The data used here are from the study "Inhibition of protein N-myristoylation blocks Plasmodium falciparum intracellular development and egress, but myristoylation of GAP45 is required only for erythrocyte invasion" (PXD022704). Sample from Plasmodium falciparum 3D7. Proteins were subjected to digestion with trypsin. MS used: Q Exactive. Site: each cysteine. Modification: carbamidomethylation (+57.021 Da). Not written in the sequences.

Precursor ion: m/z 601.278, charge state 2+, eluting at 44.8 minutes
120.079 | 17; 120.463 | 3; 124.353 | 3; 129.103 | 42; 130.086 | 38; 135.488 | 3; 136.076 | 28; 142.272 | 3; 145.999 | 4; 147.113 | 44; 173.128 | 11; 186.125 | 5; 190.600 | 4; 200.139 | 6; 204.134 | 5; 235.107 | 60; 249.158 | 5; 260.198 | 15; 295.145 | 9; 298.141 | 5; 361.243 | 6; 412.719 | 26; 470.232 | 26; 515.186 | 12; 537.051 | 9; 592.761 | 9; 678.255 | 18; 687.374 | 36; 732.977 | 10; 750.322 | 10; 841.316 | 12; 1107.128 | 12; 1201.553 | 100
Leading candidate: DFN[Deamidated]HYYTLK, probability 99%
PTMs: deamidation on N3
Chemical formula: C57H76N12O17
Theoretical neutral mass: 1200.5451 Da
Protein: Merozoite surface protein 1 (MSP1, Q8I0U8)
Protein positions: 584-592
Precursor neutral mass: 1200.541 Da
Order not fixed by the main ion series: D1-F2
Fragment ions: 147.113 y1+ +K | 260.198 y2+ +L | 361.243 y3+ +T | 687.374 y5+ +YY | 412.719 y6++ +H | 470.232 y7++ +N[Deamidated] | 515.186 b4+ | 678.255 b5+ +Y | 841.316 b6+ +Y | 129.103 y1-H2O+ | 130.086 y1-NH3+ | 235.107 a2+ | 592.761 precursor-NH3++ | 1201.553 precursor+ | 120.079 immonium F | 136.076 immonium Y